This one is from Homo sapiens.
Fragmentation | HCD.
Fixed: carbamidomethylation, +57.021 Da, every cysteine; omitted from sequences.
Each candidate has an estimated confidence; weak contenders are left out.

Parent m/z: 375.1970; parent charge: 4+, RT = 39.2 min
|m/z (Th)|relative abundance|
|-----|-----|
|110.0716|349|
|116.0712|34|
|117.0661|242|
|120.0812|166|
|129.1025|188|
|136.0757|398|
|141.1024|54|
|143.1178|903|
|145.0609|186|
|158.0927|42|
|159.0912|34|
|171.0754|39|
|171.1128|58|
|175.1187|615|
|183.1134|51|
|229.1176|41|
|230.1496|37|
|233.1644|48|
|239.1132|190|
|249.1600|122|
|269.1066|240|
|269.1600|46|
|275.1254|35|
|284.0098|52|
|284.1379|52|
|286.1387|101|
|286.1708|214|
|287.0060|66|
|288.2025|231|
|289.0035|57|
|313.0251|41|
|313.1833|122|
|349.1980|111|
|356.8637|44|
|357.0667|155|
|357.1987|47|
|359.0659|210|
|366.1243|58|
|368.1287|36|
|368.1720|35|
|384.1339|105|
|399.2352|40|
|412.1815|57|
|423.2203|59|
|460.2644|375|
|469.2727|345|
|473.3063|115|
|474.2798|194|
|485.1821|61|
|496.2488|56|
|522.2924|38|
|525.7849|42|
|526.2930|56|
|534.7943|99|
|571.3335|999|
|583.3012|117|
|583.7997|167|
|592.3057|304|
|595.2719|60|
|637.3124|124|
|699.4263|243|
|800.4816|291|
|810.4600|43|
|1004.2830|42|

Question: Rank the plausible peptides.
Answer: GSGLDMHTKPWIR (confident)

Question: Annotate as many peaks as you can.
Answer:
- 110.0716: imm. H
- 117.0661: a2+
- 143.1178: internal-GL-CO
- 145.0609: b2+
- 158.0927: y1-NH3+
- 159.0912: imm. W
- 171.1128: internal-GL
- 175.1187: y1+
- 229.1176: internal-LD
- 230.1496: internal-TK
- 239.1132: internal-HT
- 269.1066: internal-MH
- 284.1379: internal-PW
- 286.1387: internal-GLD
- 286.1708: y4++
- 288.2025: y2+
- 313.1833: y7+++
- 356.8637: y8+++
- 357.1987: y8+++ M+1
- 384.1339: internal-DMH
- 412.1815: b5-H2O+
- 460.2644: y7-H2O++
- 469.2727: y7++
- 474.2798: y3+
- 485.1821: internal-DMHT
- 525.7849: y8-H2O++
- 534.7943: y8++
- 571.3335: y4+
- 583.3012: y9-H2O++
- 583.7997: y9-H2O++ M+1
- 592.3057: y9++
- 699.4263: y5+
- 800.4816: y6+